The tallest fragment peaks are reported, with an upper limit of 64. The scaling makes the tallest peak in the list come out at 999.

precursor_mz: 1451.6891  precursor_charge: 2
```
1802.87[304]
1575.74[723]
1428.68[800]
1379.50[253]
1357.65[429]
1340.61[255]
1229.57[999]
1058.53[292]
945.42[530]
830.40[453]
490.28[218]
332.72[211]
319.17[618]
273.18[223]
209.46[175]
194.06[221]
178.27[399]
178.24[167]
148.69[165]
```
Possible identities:
* YAFSALFANDNLFAQGNIDN(-nh3)DLSVSGR (35%)
Measured neutral mass: 2901.364 Da
Labelled peaks: 319.17 y(3); 830.40 y(8); 945.42 y(9); 1229.57 y(12); 1340.61 y(13)-NH3; 1357.65 y(13); 1428.68 y(14); 1575.74 y(15); 1802.87 y(17)

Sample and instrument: The sample: organism: Saccharomyces cerevisiae. Digestion of the proteins employed trypsin. Fragmented using HCD.